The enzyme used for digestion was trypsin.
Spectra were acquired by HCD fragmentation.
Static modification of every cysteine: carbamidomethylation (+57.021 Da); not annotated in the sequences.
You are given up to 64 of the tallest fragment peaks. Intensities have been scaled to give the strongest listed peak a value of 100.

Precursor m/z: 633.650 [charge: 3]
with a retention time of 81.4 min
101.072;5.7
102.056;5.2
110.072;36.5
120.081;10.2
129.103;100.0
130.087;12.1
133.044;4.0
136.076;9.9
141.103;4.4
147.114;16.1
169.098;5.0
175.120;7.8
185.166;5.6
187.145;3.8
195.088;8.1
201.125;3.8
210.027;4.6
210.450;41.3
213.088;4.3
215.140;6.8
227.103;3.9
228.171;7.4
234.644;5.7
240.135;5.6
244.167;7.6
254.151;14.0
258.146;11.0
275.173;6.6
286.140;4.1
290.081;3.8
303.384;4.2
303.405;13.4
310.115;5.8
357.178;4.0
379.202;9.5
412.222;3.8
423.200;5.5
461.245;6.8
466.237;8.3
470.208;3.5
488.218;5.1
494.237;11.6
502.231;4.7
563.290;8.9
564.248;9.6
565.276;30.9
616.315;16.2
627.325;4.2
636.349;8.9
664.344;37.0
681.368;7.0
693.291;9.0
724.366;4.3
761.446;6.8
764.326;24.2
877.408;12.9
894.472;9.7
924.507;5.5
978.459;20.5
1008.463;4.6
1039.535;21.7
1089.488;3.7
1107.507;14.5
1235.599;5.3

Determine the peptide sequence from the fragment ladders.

The 3+ precursor ion, m/z 633.650, has neutral mass 1897.928 Da.

y series, reading in from the C-terminus, initial value water plus a proton (19.018):
y1 147.114: +128.096 = K
y2 275.173: +128.059 = Q
y4 564.248: +289.075 = a mass that would fit C(+57.02) + E
y5 693.291: +129.043 = E
y6 764.326: +71.035 = A
y7 877.408: +113.082 = L/I
y8 978.459: +101.051 = T
y9 1107.507: +129.048 = E
y10 1235.599: +128.092 = K
Delta (MH+ - last y): 663.34 = a gap (residues unknown)

We read the b series from the N-terminus, starting from a proton (1.007):
b2 195.088: +194.081 = a mass that would fit G + H
b3 310.115: +115.027 = D
b4 423.200: +113.085 = L/I
b5 494.237: +71.037 = A
b6 565.276: +71.039 = A
b7 664.344: +99.068 = V

These singly charged ions give only part of the sequence: [194.081 Da]DLAAVKETLAE[289.075 Da]QK. Each L may be isoleucine.

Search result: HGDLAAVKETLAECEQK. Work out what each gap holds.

HG accounts for the 194.081 gap (calc. 194.080).
C(cam)E accounts for the 289.075 gap (calc. 289.073).
Total: 1897.920 Da calculated, 1897.928 Da from the precursor.

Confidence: 0.99
Ions assigned: 101.072 (Q immonium), 102.056 (E immonium), 110.072 (H immonium), 129.103 (y1-18), 130.087 (y1-17), 133.044 (C(cam) immonium), 147.114 (y1), 187.145 (int TL-28), 195.088 (b2), 215.140 (int TL), 228.171 (int VK), 258.146 (y2-17), 275.173 (y2), 286.140 (int GDL), 290.081 (int EC), 310.115 (b3), 357.178 (int GDLA), 423.200 (b4), 461.245 (b9^2), 494.237 (b5), 564.248 (y4), 565.276 (b6), 636.349 (a7), 664.344 (b7), 693.291 (y5), 764.326 (y6), 877.408 (y7), 978.459 (y8), 1089.488 (y9-18), 1107.507 (y9), 1235.599 (y10)